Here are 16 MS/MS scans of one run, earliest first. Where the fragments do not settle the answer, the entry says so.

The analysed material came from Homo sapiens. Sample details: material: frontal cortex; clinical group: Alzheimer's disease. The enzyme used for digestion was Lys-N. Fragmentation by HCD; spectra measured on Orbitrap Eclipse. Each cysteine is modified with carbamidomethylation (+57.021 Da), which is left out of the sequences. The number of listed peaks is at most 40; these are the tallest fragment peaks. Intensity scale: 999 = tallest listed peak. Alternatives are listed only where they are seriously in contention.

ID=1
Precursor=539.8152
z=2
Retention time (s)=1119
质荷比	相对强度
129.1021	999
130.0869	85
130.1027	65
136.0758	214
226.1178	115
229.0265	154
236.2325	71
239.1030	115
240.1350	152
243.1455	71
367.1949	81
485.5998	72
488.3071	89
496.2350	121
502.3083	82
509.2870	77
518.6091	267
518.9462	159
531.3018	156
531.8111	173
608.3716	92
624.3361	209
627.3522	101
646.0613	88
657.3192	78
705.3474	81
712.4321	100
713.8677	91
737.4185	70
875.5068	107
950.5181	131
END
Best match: KNVIKEKYG 99%
Explained peaks:
136.08: imm(Y)
226.12: b(2)-17
239.10: y(2)
243.15: b(2)
367.19: y(3)
496.24: y(4)
502.31: b(8)(2+)
531.30: prec-17(2+)
624.34: y(5)
712.43: b(6)
737.42: y(6)
950.52: y(8)

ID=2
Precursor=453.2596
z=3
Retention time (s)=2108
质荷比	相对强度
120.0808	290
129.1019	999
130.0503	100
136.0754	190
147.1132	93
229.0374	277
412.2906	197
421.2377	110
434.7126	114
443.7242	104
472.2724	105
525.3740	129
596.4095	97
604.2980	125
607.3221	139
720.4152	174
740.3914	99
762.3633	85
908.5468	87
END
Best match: KGIILAGTEEQKA 90%
Explained peaks:
412.29: b(4)
525.37: b(5)
596.41: b(6)
604.30: y(5)
762.36: y(7)

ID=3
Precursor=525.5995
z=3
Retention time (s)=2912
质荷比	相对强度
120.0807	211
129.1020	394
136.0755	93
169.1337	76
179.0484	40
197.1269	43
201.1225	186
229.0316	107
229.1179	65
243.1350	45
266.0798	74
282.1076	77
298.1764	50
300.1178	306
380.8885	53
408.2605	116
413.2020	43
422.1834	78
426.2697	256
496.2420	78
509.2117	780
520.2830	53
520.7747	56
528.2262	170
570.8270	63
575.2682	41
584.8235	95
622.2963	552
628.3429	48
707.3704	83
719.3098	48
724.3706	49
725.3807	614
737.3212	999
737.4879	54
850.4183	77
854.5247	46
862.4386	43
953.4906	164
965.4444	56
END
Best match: KTPVPSDIDISRSC 99%
Explained peaks:
169.13: internal PV-28
179.05: y(1)
197.13: internal PV
201.12: internal IS
229.12: internal DI
266.08: y(2)
282.11: internal PSD-18
298.18: internal TPV
300.12: internal PSD
408.26: b(4)-18
413.20: internal PSDI
422.18: y(3)
426.27: b(4)
496.24: internal PVPSD
509.21: y(4)
528.23: internal PSDID
575.27: y(10)(2+)
622.30: y(5)
707.37: b(7)-18
719.31: y(6)-18
725.38: b(7)
737.32: y(6)
953.49: b(9)

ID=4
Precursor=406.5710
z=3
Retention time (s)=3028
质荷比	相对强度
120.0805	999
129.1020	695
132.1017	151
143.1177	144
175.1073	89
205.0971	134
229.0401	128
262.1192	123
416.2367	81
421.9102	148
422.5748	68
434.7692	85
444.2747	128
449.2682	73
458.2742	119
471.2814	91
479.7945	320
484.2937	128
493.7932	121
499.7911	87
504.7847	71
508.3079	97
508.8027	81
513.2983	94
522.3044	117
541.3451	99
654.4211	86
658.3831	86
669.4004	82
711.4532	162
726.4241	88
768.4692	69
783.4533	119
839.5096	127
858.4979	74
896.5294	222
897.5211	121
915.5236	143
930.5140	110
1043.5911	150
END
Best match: KGGKIGLFGGAGVG 90%
Explained peaks:
120.08: imm(F)
175.11: y(2)
262.12: internal FGG
449.27: b(10)-18(2+)
458.27: b(10)(2+)
493.79: b(11)(2+)
513.30: b(12)-18(2+)
522.30: b(12)(2+)
541.35: b(6)
654.42: b(7)
897.52: b(10)-18
915.52: b(10)
1043.59: b(12)

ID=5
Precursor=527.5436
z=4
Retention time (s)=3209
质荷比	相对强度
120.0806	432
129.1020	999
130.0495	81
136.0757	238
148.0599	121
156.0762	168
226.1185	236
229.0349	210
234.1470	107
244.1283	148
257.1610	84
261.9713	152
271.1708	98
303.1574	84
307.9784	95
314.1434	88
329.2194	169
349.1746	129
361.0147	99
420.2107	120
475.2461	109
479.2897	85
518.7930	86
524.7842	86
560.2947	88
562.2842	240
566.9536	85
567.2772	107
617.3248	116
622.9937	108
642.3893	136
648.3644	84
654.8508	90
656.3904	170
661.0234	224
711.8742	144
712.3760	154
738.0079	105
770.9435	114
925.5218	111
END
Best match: KTKDIVNGLRSVQTFADKS 90%
Explained peaks:
120.08: imm(F)
234.15: y(2)
349.17: y(3)
420.21: y(4)
567.28: y(5)
617.32: y(11)-18(2+)
654.85: y(12)(2+)
656.39: b(12)(2+)
711.87: y(13)(2+)
712.38: y(13)(2+) 13C
770.94: b(14)(2+)

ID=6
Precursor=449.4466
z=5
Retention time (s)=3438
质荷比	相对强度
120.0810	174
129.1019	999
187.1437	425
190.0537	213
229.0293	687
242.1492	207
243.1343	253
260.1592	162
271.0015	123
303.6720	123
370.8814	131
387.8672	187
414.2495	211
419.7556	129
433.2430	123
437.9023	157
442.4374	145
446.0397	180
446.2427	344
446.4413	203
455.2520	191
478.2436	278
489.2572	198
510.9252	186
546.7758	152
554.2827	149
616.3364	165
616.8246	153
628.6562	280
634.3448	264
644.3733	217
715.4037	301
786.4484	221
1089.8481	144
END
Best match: KTIEIKSITHDIEEKGVRM[+15.9949] 90%
Explained peaks:
303.67: y(5)(2+)
446.04: prec-17(5+)
446.24: prec-17(5+) 13C
446.44: prec-17(5+) 13C2
455.25: b(4)-17
478.24: y(4)
489.26: y(8)(2+)
510.93: y(13)(3+)
546.78: y(9)(2+)

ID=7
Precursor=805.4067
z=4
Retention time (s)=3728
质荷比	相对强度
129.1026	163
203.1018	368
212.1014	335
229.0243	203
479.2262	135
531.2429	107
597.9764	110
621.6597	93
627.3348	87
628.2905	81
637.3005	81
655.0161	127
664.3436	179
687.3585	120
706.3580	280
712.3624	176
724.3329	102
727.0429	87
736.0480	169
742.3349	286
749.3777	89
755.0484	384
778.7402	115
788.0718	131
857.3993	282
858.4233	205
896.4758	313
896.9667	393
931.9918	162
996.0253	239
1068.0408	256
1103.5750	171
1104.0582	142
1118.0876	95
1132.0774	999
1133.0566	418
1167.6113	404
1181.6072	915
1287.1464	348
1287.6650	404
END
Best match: KELEDLVRREHASIDAQSGAGVPNPSTSASP 90%
Explained peaks:
203.10: y(2)
212.10: internal PN
531.24: y(6)-18
597.98: b(15)(3+)
621.66: b(16)(3+)
628.29: y(7)-18
664.34: b(17)(3+)
712.36: b(19)(3+)
736.05: b(20)(3+)
742.33: y(8)-18
755.05: b(21)(3+)
788.07: b(22)(3+)
857.40: y(9)
858.42: b(24)(3+)
896.48: b(15)(2+)
931.99: b(16)(2+)
996.03: b(17)(2+)
1068.04: b(19)(2+)
1103.58: b(20)(2+)
1132.08: b(21)(2+)
1181.61: b(22)(2+)
1287.15: b(24)(2+)

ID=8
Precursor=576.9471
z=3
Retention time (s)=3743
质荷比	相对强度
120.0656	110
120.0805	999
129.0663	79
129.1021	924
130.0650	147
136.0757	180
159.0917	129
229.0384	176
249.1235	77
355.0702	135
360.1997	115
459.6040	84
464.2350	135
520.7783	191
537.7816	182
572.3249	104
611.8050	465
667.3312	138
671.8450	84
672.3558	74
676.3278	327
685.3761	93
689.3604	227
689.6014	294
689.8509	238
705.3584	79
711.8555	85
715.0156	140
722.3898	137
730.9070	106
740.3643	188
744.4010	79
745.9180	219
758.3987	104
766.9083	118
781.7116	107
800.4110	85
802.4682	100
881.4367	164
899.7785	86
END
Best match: KKQIQFADDMQEFT 90%
Explained peaks:
120.07: y(1)
120.08: imm(F)
129.10: b(2)(2+)
249.12: y(2)-18
537.78: b(9)(2+)
667.33: b(11)(2+)

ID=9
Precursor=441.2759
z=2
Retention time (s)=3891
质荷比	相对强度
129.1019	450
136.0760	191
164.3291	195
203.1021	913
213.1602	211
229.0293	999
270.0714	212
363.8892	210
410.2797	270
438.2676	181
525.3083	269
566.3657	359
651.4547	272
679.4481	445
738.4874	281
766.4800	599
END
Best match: KIGPLGLSP 90%
Explained peaks:
203.10: y(2)
566.37: b(6)
651.45: a(7)
679.45: b(7)
738.49: a(8)
766.48: b(8)

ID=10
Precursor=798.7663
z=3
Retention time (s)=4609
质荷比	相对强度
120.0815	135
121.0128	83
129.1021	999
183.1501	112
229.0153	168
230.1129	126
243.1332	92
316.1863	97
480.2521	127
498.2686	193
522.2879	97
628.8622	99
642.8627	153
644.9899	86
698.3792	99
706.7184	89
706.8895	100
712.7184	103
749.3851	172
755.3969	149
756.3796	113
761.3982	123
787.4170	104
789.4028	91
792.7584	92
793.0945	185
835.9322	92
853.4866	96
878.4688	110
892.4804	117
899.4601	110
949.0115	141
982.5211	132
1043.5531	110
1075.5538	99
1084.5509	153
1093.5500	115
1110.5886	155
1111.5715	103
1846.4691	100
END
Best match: KVSDKEKIDQLQEELLHTQL 90%
Explained peaks:
243.13: y(2)-17
480.25: y(4)-18
498.27: y(4)
522.29: b(9)(2+)
642.86: b(11)(2+)
698.38: b(12)-17(2+)
706.89: b(12)(2+)
792.76: prec-18(3+)
793.09: prec-17(3+)
835.93: b(14)(2+)
853.49: y(7)
892.48: b(15)(2+)
949.01: b(16)(2+)
982.52: y(8)
1043.55: b(9)
1075.55: y(18)-17(2+)
1093.55: y(9)-17
1110.59: y(9)

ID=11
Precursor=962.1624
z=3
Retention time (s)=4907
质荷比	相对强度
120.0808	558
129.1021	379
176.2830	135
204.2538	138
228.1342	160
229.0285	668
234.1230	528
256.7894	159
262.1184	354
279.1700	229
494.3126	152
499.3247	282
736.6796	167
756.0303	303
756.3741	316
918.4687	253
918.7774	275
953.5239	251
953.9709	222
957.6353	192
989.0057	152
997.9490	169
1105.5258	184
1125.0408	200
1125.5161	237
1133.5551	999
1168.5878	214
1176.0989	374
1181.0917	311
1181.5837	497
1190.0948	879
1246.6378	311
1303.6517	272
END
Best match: KKIEPELDGSAQVTSHDASTNGLINFI 90%
Explained peaks:
120.08: imm(F)
129.10: b(2)(2+)
228.13: internal QV
234.12: internal NF-28
262.12: internal NF
279.17: y(2)
499.32: b(4)
918.47: b(17)(2+)
953.52: b(8)
953.97: b(18)(2+)
1125.04: b(22)-17(2+)
1133.56: b(22)(2+)
1181.09: b(23)-18(2+)
1181.58: b(23)-17(2+)
1190.09: b(23)(2+)
1246.64: b(24)(2+)
1303.65: b(25)(2+)

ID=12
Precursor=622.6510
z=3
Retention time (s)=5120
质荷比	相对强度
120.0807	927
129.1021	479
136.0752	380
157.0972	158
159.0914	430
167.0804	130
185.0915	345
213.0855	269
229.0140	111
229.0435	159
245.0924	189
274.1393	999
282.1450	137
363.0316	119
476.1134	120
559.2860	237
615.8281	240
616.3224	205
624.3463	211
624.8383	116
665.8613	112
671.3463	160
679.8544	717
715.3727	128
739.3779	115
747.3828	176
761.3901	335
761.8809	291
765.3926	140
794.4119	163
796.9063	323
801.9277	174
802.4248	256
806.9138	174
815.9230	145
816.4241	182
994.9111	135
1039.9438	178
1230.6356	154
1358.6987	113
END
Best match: KENDFDRLVLQYAPSA 90%
Explained peaks:
120.08: imm(F)
136.08: imm(Y)
157.10: internal PS-28
167.08: internal PS-18
185.09: internal PS
274.14: y(3)
559.29: b(9)(2+)
615.83: b(10)(2+)
671.35: b(11)-17(2+)
679.85: b(11)(2+)
739.38: y(13)-17(2+)
761.39: b(12)(2+)
796.91: b(13)(2+)
1230.64: b(10)
1358.70: b(11)

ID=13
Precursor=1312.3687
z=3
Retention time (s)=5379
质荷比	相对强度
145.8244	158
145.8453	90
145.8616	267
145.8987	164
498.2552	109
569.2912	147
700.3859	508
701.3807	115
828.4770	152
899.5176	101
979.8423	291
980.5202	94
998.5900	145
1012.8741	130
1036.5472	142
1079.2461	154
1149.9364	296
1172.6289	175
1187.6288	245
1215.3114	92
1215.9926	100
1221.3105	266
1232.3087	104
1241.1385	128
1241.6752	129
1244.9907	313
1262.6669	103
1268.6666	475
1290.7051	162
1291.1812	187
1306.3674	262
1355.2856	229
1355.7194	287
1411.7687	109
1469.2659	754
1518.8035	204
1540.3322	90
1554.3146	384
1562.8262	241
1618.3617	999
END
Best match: KIHEEEVRELQEQLARQQVHVELDVAKPDLTAAL 60%
Explained peaks:
498.26: internal PDLTA
569.29: internal PDLTAA
700.39: y(7)
828.48: y(8)
899.52: y(9)
998.59: y(10)
1172.63: b(19)(2+)
1241.14: b(20)(2+)
1290.71: b(21)(2+)
1306.37: prec-18(3+)
1355.72: y(13)
1411.77: b(23)(2+)
1469.27: b(24)(2+)
1518.80: b(25)(2+)
1554.31: b(26)(2+)
1618.36: b(27)(2+)

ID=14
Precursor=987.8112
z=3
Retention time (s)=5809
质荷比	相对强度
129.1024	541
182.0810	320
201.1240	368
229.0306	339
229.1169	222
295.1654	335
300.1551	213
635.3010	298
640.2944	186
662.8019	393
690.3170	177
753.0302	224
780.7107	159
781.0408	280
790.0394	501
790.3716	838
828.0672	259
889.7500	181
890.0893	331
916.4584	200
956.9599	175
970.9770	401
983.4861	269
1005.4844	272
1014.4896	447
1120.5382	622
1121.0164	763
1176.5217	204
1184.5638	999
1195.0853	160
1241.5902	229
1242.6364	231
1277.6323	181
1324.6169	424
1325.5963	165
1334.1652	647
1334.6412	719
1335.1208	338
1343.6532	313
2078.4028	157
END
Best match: KYDLDFKSPDDPSRYISPDQLADLY 90%
Explained peaks:
182.08: y(1)
295.17: y(2)
300.16: internal LAD
635.30: b(5)
640.29: internal PDQLAD
662.80: b(11)(2+)
916.46: y(8)-18
970.98: b(16)(2+)
1005.48: b(17)-18(2+)
1014.49: b(17)(2+)
1120.54: b(19)(2+)
1184.56: b(20)(2+)
1324.62: b(11)
1325.60: b(23)-17(2+)

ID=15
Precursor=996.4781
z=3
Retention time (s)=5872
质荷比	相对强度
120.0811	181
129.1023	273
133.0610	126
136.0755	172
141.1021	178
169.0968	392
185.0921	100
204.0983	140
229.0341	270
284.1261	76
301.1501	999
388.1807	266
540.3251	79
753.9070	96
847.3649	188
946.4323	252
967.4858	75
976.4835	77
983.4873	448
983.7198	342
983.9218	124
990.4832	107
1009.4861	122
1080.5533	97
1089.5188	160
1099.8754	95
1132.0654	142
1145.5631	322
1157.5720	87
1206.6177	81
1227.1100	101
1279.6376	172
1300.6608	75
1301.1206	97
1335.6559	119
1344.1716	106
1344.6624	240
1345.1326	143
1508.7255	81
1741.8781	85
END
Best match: KMDATANDVPSPYEVRGFPTIYFSPAN 90%
Explained peaks:
120.08: imm(F)
133.06: y(1)
136.08: imm(Y)
141.10: internal PA-28
169.10: internal PA
185.09: internal PS
204.10: y(2)
284.13: y(3)-17
301.15: y(3)
388.18: y(4)
847.36: b(8)
946.43: b(9)
990.48: prec-18(3+)
1009.49: y(9)
1145.56: b(21)(2+)
1227.11: b(22)(2+)

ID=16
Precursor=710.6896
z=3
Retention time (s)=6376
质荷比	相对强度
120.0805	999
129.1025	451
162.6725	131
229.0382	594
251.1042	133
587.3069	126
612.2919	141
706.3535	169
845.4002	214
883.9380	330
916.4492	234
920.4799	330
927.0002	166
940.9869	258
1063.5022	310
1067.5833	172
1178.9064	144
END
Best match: KSSANVEEAFFTLARDIMT 90%
Explained peaks:
120.08: imm(F)
251.10: y(2)
587.31: b(6)
706.35: y(6)
845.40: b(8)
883.94: b(16)(2+)
916.45: b(9)
920.48: y(8)
1063.50: b(10)